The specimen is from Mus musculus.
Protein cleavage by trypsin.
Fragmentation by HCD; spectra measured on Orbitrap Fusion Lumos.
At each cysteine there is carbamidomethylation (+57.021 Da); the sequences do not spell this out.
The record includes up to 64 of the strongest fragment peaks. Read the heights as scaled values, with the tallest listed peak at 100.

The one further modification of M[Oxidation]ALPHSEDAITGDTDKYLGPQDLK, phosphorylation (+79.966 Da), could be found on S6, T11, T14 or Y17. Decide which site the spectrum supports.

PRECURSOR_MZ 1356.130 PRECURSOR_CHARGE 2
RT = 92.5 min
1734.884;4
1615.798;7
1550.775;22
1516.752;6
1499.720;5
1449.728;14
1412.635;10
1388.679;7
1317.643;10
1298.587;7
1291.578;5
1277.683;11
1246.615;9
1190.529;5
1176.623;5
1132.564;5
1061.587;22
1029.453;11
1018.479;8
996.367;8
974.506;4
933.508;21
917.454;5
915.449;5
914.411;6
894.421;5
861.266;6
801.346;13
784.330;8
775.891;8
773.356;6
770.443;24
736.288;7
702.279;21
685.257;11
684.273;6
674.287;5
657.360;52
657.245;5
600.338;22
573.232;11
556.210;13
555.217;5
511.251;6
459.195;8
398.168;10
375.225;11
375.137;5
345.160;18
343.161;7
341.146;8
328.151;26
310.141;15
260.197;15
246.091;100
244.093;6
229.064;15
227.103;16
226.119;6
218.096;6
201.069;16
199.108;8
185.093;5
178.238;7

Result: site S6, M[Oxidation]ALPHS[Phospho]EDAITGDTDKYLGPQDLK. y14++ at 775.891, y14 at 1550.775 and y16 at 1734.884: consistent with S6, not with T11. Agreement with y11 at 1277.683, y13 at 1449.728 and y14 at 1550.775 is found for S6 but not for T14. y8 at 933.508, y13 at 1449.728 and y14 at 1550.775 will fit S6 but will not fit Y17.

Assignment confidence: probable
Peak annotations:
  201.07 b2-H2O
  260.20 y2
  341.15 PQD internal
  375.23 y3
  398.17 GPQD internal
  600.34 y5
  657.36 y6
  770.44 y7
  775.89 y14++
  933.51 y8
  1176.62 y10
  1277.68 y11
  1449.73 y13
  1550.78 y14
  1734.88 y16